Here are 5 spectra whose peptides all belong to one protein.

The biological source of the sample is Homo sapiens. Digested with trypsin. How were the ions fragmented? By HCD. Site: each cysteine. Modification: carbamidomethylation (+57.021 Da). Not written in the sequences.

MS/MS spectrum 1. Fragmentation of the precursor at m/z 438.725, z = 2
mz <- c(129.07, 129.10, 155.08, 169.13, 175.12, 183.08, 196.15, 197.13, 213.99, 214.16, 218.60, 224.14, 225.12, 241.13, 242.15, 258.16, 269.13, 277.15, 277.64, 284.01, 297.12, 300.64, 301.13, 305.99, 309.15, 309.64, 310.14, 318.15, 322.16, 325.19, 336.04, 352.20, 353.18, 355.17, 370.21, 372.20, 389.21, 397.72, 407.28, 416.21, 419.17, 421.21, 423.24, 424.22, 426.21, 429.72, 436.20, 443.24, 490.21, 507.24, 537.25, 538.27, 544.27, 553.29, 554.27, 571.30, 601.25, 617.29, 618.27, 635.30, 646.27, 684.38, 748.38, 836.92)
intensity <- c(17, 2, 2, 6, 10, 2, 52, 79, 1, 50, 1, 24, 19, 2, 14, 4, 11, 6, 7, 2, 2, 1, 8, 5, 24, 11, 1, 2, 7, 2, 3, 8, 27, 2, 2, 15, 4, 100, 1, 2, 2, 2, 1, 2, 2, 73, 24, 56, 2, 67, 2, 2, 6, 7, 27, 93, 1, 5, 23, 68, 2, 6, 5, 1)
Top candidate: QIQANM(ox)R [0.99]
Labelled peaks: 175.12 y1, 214.16 a2, 224.14 b2-H2O, 225.12 b2-NH3, 242.15 b2, 258.16 y2-CH4SO, 309.64 y5-NH3++, 318.15 y5++, 322.16 y2, 352.20 b3-H2O, 353.18 b3-NH3, 370.21 b3, 372.20 y3-CH4SO, 419.17 y3-NH3, 423.24 b4-H2O, 424.22 b4-NH3, 429.72 precursor-H2O++, 436.20 y3, 443.24 y4-CH4SO, 490.21 y4-NH3, 507.24 y4, 538.27 b5-NH3, 571.30 y5-CH4SO, 618.27 y5-NH3, 635.30 y5, 684.38 y6-CH4SO, 748.38 y6

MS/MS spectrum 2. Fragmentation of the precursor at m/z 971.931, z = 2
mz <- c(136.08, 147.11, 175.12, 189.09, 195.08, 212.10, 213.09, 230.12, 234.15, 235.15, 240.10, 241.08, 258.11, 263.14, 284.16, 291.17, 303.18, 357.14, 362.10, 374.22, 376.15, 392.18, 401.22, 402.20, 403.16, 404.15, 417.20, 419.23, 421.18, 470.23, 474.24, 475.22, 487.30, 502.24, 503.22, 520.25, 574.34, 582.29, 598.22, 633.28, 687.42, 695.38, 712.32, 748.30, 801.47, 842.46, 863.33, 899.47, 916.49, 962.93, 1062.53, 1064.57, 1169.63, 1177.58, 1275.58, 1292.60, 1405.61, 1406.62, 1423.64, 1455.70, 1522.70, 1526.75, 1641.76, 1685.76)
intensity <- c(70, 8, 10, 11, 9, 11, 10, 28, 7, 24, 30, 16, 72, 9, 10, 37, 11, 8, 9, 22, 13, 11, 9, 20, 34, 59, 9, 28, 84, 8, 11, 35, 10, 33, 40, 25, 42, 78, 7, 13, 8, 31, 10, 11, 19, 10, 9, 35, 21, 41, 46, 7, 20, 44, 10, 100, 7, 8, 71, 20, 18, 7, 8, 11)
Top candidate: QEYVMN(deam)DYGFIYQGSK [0.90]
Labelled peaks: 136.08 immonium Y, 147.11 y1, 230.12 a2, 234.15 y2, 235.15 int YV-CO, 240.10 b2-H2O, 241.08 b2-NH3, 258.11 b2, 263.14 int YV, 291.17 y3, 362.10 int MN(deam)D, 392.18 int EYV, 401.22 y4-H2O, 402.20 y4-NH3, 403.16 b3-H2O, 404.15 b3-NH3, 419.23 y4, 421.18 b3, 502.24 b4-H2O, 503.22 b4-NH3, 520.25 b4, 582.29 y5, 633.28 b5-H2O, 695.38 y6, 712.32 y12++, 748.30 b6-H2O, 863.33 b7-H2O, 899.47 y8, 962.93 precursor-H2O++, 1062.53 y9, 1292.60 y11, 1423.64 y12, 1522.70 y13, 1685.76 y14

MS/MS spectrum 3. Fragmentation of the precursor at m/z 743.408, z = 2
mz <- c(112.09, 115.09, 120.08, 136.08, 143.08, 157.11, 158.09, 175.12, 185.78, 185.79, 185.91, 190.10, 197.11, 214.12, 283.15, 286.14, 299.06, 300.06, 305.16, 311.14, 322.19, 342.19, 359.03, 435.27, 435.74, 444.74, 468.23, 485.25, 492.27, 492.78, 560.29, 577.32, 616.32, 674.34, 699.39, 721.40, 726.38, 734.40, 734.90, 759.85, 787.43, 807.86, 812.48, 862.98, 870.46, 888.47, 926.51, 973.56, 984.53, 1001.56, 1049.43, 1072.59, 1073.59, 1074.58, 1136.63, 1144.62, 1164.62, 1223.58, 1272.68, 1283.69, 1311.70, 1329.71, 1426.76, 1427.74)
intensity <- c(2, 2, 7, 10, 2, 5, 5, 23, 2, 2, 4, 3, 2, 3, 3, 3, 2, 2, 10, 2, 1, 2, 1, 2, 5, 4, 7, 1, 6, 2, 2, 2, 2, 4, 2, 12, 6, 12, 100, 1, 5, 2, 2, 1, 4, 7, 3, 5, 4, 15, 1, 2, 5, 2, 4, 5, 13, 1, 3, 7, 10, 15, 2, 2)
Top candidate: RGQAFNLTLYFR [0.99]
Labelled peaks: 112.09 immonium R-NH3, 120.08 immonium F, 136.08 immonium Y, 157.11 y1-H2O, 158.09 y1-NH3, 175.12 y1, 197.11 b2-NH3, 283.15 int YF-CO, 305.16 y2-NH3, 311.14 int YF, 322.19 y2, 342.19 b3, 435.74 b8-H2O++, 444.74 b8++, 468.23 y3-NH3, 485.25 y3, 492.27 b9-H2O++, 560.29 b5, 674.34 b6, 699.39 y5, 734.40 precursor-H2O++, 734.90 precursor-NH3++, 787.43 b7, 812.48 y6, 870.46 b8-H2O, 888.47 b8, 926.51 y7, 973.56 a9, 984.53 b9-NH3, 1001.56 b9, 1073.59 y8, 1136.63 a10, 1144.62 y9, 1164.62 b10, 1272.68 y10, 1283.69 a11, 1311.70 b11, 1329.71 y11

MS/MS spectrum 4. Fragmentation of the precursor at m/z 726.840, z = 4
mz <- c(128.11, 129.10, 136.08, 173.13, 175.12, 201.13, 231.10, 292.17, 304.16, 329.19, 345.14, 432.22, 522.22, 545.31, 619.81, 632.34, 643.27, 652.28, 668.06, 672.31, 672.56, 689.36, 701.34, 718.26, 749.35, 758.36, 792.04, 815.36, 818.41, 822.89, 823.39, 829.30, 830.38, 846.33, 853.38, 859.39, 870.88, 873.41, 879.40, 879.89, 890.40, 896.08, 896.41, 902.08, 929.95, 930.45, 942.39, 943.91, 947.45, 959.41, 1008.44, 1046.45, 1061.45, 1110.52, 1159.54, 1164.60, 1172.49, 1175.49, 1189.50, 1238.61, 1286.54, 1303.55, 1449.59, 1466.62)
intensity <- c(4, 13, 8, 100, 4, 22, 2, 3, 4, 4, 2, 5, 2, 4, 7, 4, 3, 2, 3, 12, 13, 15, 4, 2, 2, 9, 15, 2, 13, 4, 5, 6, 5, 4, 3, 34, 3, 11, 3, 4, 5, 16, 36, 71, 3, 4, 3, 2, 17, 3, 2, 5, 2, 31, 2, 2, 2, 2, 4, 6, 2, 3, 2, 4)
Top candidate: SIQSDERDDITENYKYEEGSLQER [0.99]
Labelled peaks: 136.08 immonium Y, 173.13 a2, 175.12 y1, 201.13 b2, 231.10 int TE, 292.17 int YK, 304.16 y2, 329.19 b3, 345.14 int TEN, 432.22 y3, 545.31 y4, 619.81 y10++, 632.34 y5, 689.36 y6, 701.34 y11++, 749.35 y12-H2O++, 758.36 y12++, 792.04 y19+++, 818.41 y7, 822.89 y13++, 823.39 y13++ isotope, 830.38 y20+++, 859.39 y21+++, 873.41 y14++, 902.08 y22+++, 929.95 y15++, 930.45 y15++ isotope, 947.45 y8, 1046.45 b9, 1110.52 y9, 1159.54 b10, 1238.61 y10

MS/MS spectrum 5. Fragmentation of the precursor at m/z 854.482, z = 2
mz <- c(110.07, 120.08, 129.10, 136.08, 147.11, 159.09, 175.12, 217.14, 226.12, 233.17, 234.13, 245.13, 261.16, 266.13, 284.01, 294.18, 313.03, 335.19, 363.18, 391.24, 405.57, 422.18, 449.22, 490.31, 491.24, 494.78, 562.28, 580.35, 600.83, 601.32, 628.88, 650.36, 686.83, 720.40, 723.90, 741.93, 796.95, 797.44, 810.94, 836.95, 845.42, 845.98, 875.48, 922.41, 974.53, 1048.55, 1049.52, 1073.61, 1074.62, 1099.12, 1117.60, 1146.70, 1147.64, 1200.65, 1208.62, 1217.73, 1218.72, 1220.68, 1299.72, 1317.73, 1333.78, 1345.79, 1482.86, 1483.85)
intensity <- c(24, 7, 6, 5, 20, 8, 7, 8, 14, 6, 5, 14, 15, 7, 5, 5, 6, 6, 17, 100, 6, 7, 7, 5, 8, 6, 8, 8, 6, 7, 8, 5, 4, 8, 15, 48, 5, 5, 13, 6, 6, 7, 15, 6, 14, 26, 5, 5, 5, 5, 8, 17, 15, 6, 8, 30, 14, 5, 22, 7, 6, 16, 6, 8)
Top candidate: PQHQASIILETVPFK [0.99]
Labelled peaks: 110.07 immonium H, 120.08 immonium F, 129.10 y1-H2O, 147.11 y1, 217.14 int PF-CO, 226.12 b2, 245.13 int PF, 266.13 int QH, 294.18 y2, 363.18 b3, 391.24 y3, 490.31 y4, 491.24 b4, 494.78 b9++, 562.28 b5, 600.83 b11-H2O++, 601.32 b11-NH3++, 650.36 b12-H2O++, 720.40 y6, 741.93 y13++, 796.95 y14-H2O++, 797.44 y14-NH3++, 845.98 precursor-NH3++, 875.48 b8, 1117.60 b10, 1146.70 y10, 1200.65 b11-H2O, 1217.73 y11, 1299.72 b12-H2O, 1317.73 b12, 1345.79 y12, 1482.86 y13, 1483.85 y13 isotope

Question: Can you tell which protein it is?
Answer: Protein-glutamine gamma-glutamyltransferase 5 (TGM5, O43548).

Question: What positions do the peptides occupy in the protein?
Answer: RGQAFNLTLYFR (35-46), QEYVMNDYGFIYQGSK (158-173), SIQSDERDDITENYKYEEGSLQER (431-454), PQHQASIILETVPFK (676-690), QIQANMR (695-701).

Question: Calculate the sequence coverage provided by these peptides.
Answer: 74 out of 720 residues (10%).